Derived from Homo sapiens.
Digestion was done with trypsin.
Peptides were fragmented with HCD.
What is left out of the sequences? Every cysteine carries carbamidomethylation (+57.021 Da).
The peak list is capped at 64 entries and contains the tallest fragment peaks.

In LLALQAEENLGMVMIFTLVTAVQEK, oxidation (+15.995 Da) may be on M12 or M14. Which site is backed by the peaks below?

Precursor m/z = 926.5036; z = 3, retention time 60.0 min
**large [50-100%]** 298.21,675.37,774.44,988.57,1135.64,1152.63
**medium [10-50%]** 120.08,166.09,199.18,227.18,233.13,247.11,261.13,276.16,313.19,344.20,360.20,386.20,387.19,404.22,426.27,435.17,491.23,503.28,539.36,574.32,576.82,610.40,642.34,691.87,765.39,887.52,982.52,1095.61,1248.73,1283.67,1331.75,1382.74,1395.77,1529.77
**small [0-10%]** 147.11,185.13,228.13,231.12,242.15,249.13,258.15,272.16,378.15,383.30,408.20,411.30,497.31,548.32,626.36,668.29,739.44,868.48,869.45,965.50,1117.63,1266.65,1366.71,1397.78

The site is M14, that is, LLALQAEENLGMVM(+15.99)IFTLVTAVQEK. With the modification on M14 there is a fit to b12 at 1283.67, b13 at 1382.74 and y12 at 1395.77; with it on M12 there is not.

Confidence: confident
Marked peaks:
1135.64	y10
675.37	y6
774.44	y7
988.57	y9
298.21	b3
1152.63	b11
574.32	y5
503.28	y4
887.52	y8
404.22	y3
227.18	b2
1248.73	y11
1283.67	b12
387.19	y3-NH3
386.20	y3-H2O
233.13	internal M(+15.99)I-CO
1095.61	b10
247.11	internal VM(+15.99)
982.52	b9
199.18	a2
1395.77	y12
276.16	y2
539.36	b5
261.13	internal M(+15.99)I
1331.75	y12-CH4SO
435.17	internal GMVM(+15.99)
313.19	internal ALQ
426.27	internal LALQ
491.23	internal MVM(+15.99)I
120.08	imm F
610.40	b6
1382.74	b13
1529.77	b14
360.20	internal VM(+15.99)I
1266.65	b12-NH3
383.30	a4
411.30	b4
258.15	y2-H2O
1117.63	y10-H2O
868.48	b8
408.20	internal M(+15.99)IF
739.44	b7
378.15	internal MVM(+15.99)
185.13	internal LA
965.50	b9-NH3
147.11	y1
228.13	internal NL
231.12	internal MV
242.15	internal LQ
249.13	internal FT
272.16	internal VTA